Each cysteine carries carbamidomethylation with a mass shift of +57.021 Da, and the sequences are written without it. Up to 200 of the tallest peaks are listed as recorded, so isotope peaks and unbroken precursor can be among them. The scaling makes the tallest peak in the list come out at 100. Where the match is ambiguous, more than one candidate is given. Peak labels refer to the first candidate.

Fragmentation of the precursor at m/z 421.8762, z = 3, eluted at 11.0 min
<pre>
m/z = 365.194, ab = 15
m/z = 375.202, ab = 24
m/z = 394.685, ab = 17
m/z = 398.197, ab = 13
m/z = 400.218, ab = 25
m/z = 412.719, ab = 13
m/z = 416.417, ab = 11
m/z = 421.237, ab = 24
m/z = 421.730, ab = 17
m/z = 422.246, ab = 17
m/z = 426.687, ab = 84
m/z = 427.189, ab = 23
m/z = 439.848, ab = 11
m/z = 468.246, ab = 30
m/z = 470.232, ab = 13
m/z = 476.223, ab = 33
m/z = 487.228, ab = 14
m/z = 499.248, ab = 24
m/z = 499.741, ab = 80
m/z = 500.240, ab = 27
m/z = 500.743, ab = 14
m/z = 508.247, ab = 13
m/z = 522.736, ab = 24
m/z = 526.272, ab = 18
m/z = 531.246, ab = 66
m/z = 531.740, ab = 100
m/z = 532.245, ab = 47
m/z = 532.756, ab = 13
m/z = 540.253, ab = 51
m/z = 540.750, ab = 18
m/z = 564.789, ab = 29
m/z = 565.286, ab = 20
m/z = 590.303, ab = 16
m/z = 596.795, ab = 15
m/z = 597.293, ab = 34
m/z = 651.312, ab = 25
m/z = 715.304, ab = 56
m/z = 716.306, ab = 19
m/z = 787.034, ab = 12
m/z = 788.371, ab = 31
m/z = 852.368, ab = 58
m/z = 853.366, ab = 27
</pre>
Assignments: [(715.304, "y7"), (852.368, "y8 +H"), (426.687, "y8^2+"), (476.223, "y9^2+ +V"), (540.253, "y10^2+ +Q"), (596.795, "y11^2+ +L"), (398.197, "y11^3+"), (651.312, "y7-CH4SO"), (788.371, "y8-CH4SO"), (531.246, "y10-H2O^2+"), (531.740, "y10-NH3^2+"), (365.194, "int. QVH"), (427.189, "y8^2+ isotope"), (532.245, "y10-NH3^2+ isotope"), (540.750, "y10^2+ isotope"), (716.306, "y7 isotope"), (853.366, "y8 isotope")]
Best hit: ALQVHGGM(+15.99)GYSK
Match probability: 90%
Not ruled out: none in contention
Modifications: oxidation on M8; Calculated mass: 1262.6078 Da; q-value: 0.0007; Protein match: Cyclohexane-1-carbonyl-CoA dehydrogenase (MXAN_3797, Q1D5U4); Residues: 334-345; Taxon: Myxococcus xanthus; Measured neutral mass: 1262.607 Da

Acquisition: This one is from Myxococcus xanthus DK 1622. Conditions of this sample: strain: DK1622 background; material: cells. The proteins were cleaved with trypsin. Tandem mass spectra were obtained on Orbitrap Exploris 480 by means of HCD fragmentation.